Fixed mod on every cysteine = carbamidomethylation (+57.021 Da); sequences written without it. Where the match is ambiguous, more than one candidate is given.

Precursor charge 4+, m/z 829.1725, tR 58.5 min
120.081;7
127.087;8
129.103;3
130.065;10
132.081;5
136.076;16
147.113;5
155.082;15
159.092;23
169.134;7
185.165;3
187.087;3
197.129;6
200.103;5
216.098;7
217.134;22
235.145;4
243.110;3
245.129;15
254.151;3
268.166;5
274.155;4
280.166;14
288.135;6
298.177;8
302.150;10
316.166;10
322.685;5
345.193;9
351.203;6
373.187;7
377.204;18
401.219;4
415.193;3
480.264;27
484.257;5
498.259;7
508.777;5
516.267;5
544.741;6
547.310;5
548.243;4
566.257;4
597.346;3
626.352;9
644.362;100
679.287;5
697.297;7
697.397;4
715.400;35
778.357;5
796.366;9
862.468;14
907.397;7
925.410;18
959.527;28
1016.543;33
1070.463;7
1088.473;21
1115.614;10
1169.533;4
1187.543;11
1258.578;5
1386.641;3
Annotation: F immonium (120.081); internal GP-CO (127.087); y1-H2O (129.103); Y immonium (136.076); y1 (147.113); internal GP (155.082); W immonium (159.092); internal PV-CO (169.134); internal PV (197.129); internal AQ (200.103); internal NT (216.098); internal PF-CO (217.134); internal QN (243.110); internal PF (245.129); internal VGP (254.151); internal PGI (268.166); y5²⁺ (274.155); internal TPV-H2O (280.166); internal TW (288.135); internal TPV (298.177); internal GPF (302.150); internal PFA (316.166); y6²⁺ (322.685); internal GPFA (373.187); y3 (377.204); internal TWL (401.219); internal AQNT (415.193); y9²⁺ (480.264); internal PVTW (484.257); internal PGITE (498.259); y10²⁺ (508.777); b9²⁺ (544.741); y5 (547.310); b5-H2O (548.243); b5 (566.257); y6-H2O (626.352); y6 (644.362); b6-H2O (679.287); b6 (697.297); y7 (715.400); b7-H2O (778.357); b7 (796.366); y8 (862.468); b8-H2O (907.397); b8 (925.410); y9 (959.527); y10 (1016.543); b9-H2O (1070.463); b9 (1088.473); y11 (1115.614); b10-H2O (1169.533); b10 (1187.543); b11 (1258.578); b12 (1386.641)
Best match: EALDHMVEYVAQNTPVTWLVGPFAPGITEK with an M+1 precursor [90%]
Matched intensity: 92%
Bonds covered: 17 of 29
Species: Homo sapiens
Neutral mass: 3312.661 Da (M+1 peak)

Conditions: The biological source of the sample is Homo sapiens. Digestion protease: trypsin. Fragmented using HCD.